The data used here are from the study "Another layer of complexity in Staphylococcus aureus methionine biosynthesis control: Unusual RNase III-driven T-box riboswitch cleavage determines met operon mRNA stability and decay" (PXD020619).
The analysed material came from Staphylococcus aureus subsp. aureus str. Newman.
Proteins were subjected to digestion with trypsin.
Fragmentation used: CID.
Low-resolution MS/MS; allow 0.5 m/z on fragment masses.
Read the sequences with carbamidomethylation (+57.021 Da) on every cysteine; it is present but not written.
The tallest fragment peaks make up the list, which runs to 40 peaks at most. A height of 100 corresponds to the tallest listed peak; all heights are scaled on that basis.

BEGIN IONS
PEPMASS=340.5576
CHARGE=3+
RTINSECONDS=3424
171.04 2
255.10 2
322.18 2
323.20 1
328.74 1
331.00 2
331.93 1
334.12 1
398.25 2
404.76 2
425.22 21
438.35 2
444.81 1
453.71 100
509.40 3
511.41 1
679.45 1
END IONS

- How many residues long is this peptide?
  The peptide has 10 residues.

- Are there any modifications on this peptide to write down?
  Yes, this peptide has a heavy SILAC label on K9 and a heavy SILAC label on K10.

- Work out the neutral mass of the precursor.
  With 1.00728 as the proton mass, (m/z − 1.00728) × 3 = 1018.651 Da.

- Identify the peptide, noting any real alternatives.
  #1 IGGIGLAFK[Label:13C(6)15N(2)]K[Label:13C(6)15N(2)]: 0.99

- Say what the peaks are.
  [(509.40, "y4"), (679.45, "y6"), (425.22, "y8 2+"), (453.71, "y9 2+"), (171.04, "b2"), (398.25, "b5")]

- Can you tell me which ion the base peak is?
  m/z 453.71 is labelled y9 2+, which refers to the last 9 residues (GGIGLAFKK), charge 2+.

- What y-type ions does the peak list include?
  y4, y6, y8 and y9.